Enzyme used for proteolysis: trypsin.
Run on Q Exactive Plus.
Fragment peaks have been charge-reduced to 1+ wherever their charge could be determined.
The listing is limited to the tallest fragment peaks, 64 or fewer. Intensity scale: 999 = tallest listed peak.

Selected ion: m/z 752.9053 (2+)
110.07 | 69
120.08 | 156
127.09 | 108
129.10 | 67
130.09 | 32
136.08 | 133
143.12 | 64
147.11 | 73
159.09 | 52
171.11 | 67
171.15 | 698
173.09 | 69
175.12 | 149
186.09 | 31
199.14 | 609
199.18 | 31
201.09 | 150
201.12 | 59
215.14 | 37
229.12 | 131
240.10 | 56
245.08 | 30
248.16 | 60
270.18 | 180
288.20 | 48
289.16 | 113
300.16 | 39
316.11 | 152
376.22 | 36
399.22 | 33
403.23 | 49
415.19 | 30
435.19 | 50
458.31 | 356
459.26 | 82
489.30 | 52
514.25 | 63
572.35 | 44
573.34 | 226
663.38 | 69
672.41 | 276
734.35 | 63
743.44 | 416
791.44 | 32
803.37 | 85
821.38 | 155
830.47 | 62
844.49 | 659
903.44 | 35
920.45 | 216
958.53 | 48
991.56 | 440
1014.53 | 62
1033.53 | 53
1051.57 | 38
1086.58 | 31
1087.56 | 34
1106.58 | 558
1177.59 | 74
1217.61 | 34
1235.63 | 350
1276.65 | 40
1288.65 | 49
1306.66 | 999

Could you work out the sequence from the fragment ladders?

Precursor m/z 752.9053, charge 2+, neutral mass 1503.796 Da.

y ladder (C-terminus first), start = water + proton (19.018):
y1 175.12: +156.10 = R
y2 288.20: +113.08 = L/I
y4 458.31: +170.11 = a gap, perhaps A + V, or G + L/I
y5 573.34: +115.03 = D
y6 672.41: +99.07 = V
y7 743.44: +71.03 = A
y8 844.49: +101.05 = T
y9 991.56: +147.07 = F
y10 1106.58: +115.02 = D
y11 1235.63: +129.05 = E
y12 1306.66: +71.03 = A
Step from the last y ion to MH+: 198.14 = tentatively V + V

Reading from the N-terminal end, the b series starts at a proton (1.007):
b2 199.14: +198.13 = tentatively V + V
b3 270.18: +71.04 = A
b4 399.22: +129.04 = E
b5 514.25: +115.03 = D
b? 1217.61: +703.36 = a gap, left open
Subtracting water and the last b ion from MH+: 269.18 = a gap, perhaps L/I + R

From these steps alone: <gap 198.13>AEDFTAVD<gap 170.11>LR. Each L may be isoleucine.

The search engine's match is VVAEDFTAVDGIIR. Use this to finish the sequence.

198.13 = VV (calculated 198.137)
170.11 = GI (calculated 170.106)
The peptide's calculated mass is 1503.793 Da.

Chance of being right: 99%
Fragment annotation: y1 at 175.12, y2 at 288.20, y4 at 458.31, y5 at 573.34, y6 at 672.41, y7 at 743.44, y8 at 844.49, y9 at 991.56, y10 at 1106.58, y11 at 1235.63, y12 at 1306.66, b2 at 199.14, b3 at 270.18, b4 at 399.22, b5 at 514.25, b12 at 1217.61, y12-H2O at 1288.65, a2 at 171.15, internal-VA-CO at 143.12, internal-VA at 171.11, internal-TA at 173.09, internal-AE at 201.09, internal-ED at 245.08, internal-AED at 316.11, internal-DFTA at 435.19, Imm-F at 120.08